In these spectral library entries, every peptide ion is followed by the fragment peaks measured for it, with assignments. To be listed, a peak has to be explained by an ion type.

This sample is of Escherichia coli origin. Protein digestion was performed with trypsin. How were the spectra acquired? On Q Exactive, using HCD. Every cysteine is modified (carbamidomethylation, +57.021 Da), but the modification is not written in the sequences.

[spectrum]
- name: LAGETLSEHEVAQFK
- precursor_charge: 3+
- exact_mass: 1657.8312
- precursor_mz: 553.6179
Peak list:
120.081 86 (Imm-F)
129.102 92 (y1-H2O)
130.086 46 (y1-NH3)
147.113 59 (y1)
157.133 100 (a2)
185.128 52 (b2)
242.150 19 (b3)
258.106 14 (internal-AGE)
270.108 26 (internal-GET-H2O)
288.118 32 (internal-GET)
294.181 53 (y2)
359.154 9 (internal-AGET)
404.229 8 (y3-H2O)
405.216 14 (y3-NH3)
422.240 11 (y3)
429.726 17 (y7²⁺)
483.180 13 (internal-SEHE)
493.276 24 (y4)
537.763 18 (y9²⁺)
592.346 17 (y5)
594.303 12 (y10²⁺)
644.827 18 (y11²⁺)
721.389 22 (y6)
737.859 17 (y13²⁺)
773.375 17 (y14²⁺)
858.447 28 (y7)
987.484 16 (y8)
1074.518 36 (y9)
Match confidence: 99%

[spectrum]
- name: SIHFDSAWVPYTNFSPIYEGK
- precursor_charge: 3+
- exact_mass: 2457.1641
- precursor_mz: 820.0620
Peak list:
169.133 12 (internal-VP-CO)
173.128 9 (a2)
183.113 8 (b2-H2O)
183.149 23 (internal-PI-CO)
185.091 9 (internal-SP)
186.124 21 (y2-H2O)
197.128 16 (internal-VP)
198.087 7 (internal-TN-H2O)
201.123 17 (b2)
204.134 47 (y2)
211.144 21 (internal-PI)
216.098 30 (internal-TN)
233.128 87 (internal-PY-CO)
261.124 47 (internal-PY)
265.118 13 (internal-YT)
285.133 14 (internal-HF)
293.112 9 (internal-YE)
320.172 22 (b3-H2O)
333.178 20 (y3)
338.182 57 (b3)
344.160 17 (b6²⁺)
362.171 24 (internal-PYT)
374.207 9 (internal-PIY)
400.161 22 (internal-HFD)
476.211 11 (internal-PYTN)
485.251 17 (b4)
496.240 49 (y4)
503.250 14 (internal-PIYE)
600.277 28 (b5)
623.280 12 (internal-PYTNF)
669.299 15 (b6-H2O)
687.310 23 (b6)
699.839 9 (y12-NH3²⁺)
706.372 100 (y6)
710.313 12 (internal-PYTNFS)
730.350 14 (a7)
740.336 69 (b7-H2O)
758.345 61 (b7)
775.396 7 (y7-H2O)
793.408 44 (y7)
916.431 25 (b16-H2O²⁺)
926.415 13 (b8-H2O)
940.478 18 (y8)
944.425 46 (b8)
1015.499 7 (a9)
1025.477 9 (b9-H2O)
1043.494 28 (b9)
1054.519 20 (y9)
1155.568 32 (y10)
1318.629 9 (y11)
1415.686 27 (y12)
Match confidence: 99%